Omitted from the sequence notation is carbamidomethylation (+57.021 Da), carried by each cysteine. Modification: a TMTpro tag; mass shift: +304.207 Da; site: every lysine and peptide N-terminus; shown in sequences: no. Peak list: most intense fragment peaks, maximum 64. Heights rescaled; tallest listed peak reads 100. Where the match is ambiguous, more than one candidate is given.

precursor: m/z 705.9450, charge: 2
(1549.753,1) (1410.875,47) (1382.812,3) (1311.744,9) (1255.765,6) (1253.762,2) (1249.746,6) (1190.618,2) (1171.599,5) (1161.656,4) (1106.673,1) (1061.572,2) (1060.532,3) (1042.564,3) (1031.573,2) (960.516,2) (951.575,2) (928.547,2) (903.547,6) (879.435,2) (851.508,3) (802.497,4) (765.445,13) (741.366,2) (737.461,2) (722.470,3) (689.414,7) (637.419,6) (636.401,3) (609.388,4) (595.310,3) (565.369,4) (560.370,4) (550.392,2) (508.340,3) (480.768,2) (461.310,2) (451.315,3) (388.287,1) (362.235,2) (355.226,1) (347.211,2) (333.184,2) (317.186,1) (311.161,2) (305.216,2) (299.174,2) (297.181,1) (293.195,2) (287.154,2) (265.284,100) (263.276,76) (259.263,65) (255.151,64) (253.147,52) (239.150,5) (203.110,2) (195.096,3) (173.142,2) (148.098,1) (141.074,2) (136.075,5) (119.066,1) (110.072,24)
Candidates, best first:
1) GVVEITGK	0.90
Modifications: only the fixed ones
Theoretical neutral mass: 1409.8739 Da
Precursor mass error: +1.1 ppm
Intensity explained: 14%
Cleavages seen: 6 of 7
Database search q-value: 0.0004
Source protein: Heat shock protein beta-1 (Hspb1, A0A8C2QII0)
Precursor neutral mass: 1409.875 Da
Residues the ladder does not order: none
Identified fragments: 451.315: y1, 508.340: y2, 609.388: y3, 722.470: y4, 851.508: y5, 362.235: b1, 560.370: b3, 689.414: b4, 802.497: b5, 903.547: b6, 1410.875: p, 305.216: intact tag

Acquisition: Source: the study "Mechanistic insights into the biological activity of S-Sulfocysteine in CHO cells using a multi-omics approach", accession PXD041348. The sample was taken from Cricetulus griseus. The sample: run type: fraction series; strain: CHO-K1 GS; material: cells; extract: tryptic peptides, high pH reversed-phase fraction; fraction: fraction 3. The sample was digested using trypsin. Which instrument? timsTOF Pro.